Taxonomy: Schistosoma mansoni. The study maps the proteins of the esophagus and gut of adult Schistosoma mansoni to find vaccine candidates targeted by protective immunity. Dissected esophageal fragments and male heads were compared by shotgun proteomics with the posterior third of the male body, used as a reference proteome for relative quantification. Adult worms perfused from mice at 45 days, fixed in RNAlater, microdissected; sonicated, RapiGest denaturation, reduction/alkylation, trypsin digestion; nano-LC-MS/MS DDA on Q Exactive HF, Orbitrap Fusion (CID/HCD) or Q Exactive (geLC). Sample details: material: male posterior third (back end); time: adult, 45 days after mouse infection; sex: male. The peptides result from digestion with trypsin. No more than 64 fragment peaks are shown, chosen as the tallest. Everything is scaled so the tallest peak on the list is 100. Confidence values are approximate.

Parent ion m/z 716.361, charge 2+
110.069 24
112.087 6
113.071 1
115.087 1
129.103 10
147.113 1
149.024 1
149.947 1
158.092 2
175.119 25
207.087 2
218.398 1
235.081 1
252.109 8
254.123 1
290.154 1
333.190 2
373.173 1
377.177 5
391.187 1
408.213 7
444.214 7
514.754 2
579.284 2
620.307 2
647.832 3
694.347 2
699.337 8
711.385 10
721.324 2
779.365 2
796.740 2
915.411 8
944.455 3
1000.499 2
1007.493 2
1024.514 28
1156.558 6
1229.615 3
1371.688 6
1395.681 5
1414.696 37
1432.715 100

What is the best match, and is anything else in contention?
HNRPSEGHLQTR
Certainty: 99%

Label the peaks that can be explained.
y1 at 175.12 | y6 at 711.39 | y9 at 1024.51 | y11^2 at 647.83 | b2 at 252.11 | b3 at 408.21 | b8 at 915.41 | b9^2 at 514.75 | b10 at 1156.56 | y1-NH3 at 158.09 | y9-NH3 at 1007.49 | b2-NH3 at 235.08 | b3-NH3 at 391.19 | b11-H2O^2 at 620.31 | Imm-H at 110.07 | Imm-R-NH3 at 112.09

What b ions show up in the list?
b2, b3, b8, b9 and b10.

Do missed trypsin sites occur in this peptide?
Zero.